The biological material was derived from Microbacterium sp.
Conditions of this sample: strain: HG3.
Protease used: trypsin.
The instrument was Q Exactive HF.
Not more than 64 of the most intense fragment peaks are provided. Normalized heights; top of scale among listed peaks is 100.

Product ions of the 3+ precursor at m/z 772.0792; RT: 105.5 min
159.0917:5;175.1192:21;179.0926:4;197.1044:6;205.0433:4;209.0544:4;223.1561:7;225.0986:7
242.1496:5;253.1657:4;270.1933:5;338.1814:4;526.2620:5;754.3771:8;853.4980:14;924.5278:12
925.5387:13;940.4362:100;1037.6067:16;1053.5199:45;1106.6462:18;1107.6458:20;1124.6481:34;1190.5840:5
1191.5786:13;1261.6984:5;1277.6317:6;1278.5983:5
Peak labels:
* 175.1192 = y1
* 338.1814 = y2
* 526.2620 = y4
* 754.3771 = y6
* 940.4362 = y8
* 1053.5199 = y9
* 1190.5840 = y10
* 1277.6317 = y11
* 270.1933 = b2
* 853.4980 = b7
* 924.5278 = b8
* 1037.6067 = b9
* 1124.6481 = b10
* 1261.6984 = b11
* 253.1657 = b2-NH3
* 1106.6462 = b10-H2O
* 197.1044 = int(SH-CO)
* 225.0986 = int(SH)
* 925.5387 = b8 isotope
* 1107.6458 = b10-H2O isotope
Peptide: LRLPIMEALSHIGEEVTSYR (0.99)
Modified residues: none
Molecular formula: C102H168N28O31S
Theoretical neutral mass: 2313.2151 Da
Mass error: +0.3 ppm
Share of listed intensity explained: 88%
Neutral mass: 2313.216 Da
Order not shown by the fragments: L1-R2, L3-E7, G13-E14, E15-V16, T17-S18